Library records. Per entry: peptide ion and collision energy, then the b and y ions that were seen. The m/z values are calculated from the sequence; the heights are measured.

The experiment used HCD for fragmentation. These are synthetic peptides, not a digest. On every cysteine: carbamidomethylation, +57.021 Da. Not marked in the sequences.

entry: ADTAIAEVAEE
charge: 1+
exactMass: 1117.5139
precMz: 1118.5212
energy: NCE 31
mz: [148.060, 187.071, 277.103, 288.119, 348.140, 359.156, 447.209, 472.240, 543.277, 576.251, 672.320, 771.388, 842.425]
y: [5, 4, 10, 40, 17, 100, 6, 89, 54, 5, 75, 32, 9]
annotation: ["y1", "b2", "y2", "b3", "y3", "b4", "y4", "b5", "b6", "y5", "b7", "b8", "b9"]

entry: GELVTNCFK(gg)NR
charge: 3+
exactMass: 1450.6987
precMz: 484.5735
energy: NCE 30
mz: [175.119, 187.071, 289.162, 300.155, 399.224, 419.703, 476.725, 500.271, 527.248, 576.783, 582.279, 633.325, 678.368, 838.399, 952.442, 1053.489]
y: [49, 100, 42, 34, 8, 28, 37, 6, 87, 43, 13, 14, 75, 73, 54, 67]
annotation: ["y1", "b2", "y2", "b3", "b4", "y5 2+", "y6 2+", "b5", "y7 2+", "y8 2+", "b9 2+", "y9 2+", "y4", "y5", "y6", "y7"]

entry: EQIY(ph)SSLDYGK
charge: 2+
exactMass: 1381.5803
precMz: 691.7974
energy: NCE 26
mz: [147.113, 204.134, 258.108, 367.198, 371.193, 482.225, 563.247, 595.309, 627.276, 769.373, 1012.402, 1125.486]
y: [14, 26, 32, 31, 3, 29, 100, 9, 6, 61, 93, 60]
annotation: ["y1", "y2", "b2", "y3", "b3", "y4", "y9 2+", "y5", "y10 2+", "y7", "y8", "y9"]

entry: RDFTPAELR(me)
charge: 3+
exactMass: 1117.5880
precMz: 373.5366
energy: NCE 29
mz: [189.135, 272.135, 300.179, 302.219, 419.204, 431.261, 502.298, 520.251, 599.351, 688.341]
y: [57, 93, 47, 71, 83, 74, 100, 82, 97, 5]
annotation: ["y1", "b2", "y5 2+", "y2", "b3", "y3", "y4", "b4", "y5", "b6"]

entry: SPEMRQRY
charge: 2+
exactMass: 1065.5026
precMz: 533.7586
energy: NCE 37
mz: [182.081, 185.092, 314.135, 338.182, 377.195, 443.222, 466.241, 490.243, 601.276]
y: [19, 34, 26, 24, 100, 30, 27, 30, 22]
annotation: ["y1", "b2", "b3", "y2", "y5 2+", "b7 2+", "y3", "y7 2+", "b5"]